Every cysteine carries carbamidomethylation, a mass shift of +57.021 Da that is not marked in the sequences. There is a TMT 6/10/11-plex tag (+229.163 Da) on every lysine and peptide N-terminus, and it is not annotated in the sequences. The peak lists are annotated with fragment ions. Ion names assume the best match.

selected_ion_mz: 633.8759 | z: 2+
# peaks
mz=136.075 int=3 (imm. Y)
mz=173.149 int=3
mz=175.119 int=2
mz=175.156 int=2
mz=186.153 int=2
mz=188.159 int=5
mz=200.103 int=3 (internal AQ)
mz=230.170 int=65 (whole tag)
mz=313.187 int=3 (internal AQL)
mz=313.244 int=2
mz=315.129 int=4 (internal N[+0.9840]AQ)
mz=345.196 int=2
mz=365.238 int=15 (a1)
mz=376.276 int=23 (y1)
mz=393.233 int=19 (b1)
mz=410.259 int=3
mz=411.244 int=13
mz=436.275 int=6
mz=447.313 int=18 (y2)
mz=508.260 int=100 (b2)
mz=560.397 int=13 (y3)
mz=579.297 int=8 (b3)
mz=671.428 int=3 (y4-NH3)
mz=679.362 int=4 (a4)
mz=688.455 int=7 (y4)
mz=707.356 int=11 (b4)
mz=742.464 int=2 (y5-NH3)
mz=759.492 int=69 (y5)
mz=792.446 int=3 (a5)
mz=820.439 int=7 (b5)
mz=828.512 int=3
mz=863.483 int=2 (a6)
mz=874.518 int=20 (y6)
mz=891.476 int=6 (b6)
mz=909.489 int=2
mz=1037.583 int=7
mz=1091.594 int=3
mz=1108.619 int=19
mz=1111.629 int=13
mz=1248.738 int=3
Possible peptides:
1) YN[+0.9840]AQLAK: confident
Molecular formula: C52[13C]8H97N11[15N]2O16
Precursor error: -1.0 ppm
Share of listed intensity explained: 82%
Bond coverage: 6 of 6
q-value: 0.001

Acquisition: Proteolysis was carried out with trypsin. Mass spectrometer: Orbitrap Fusion Lumos.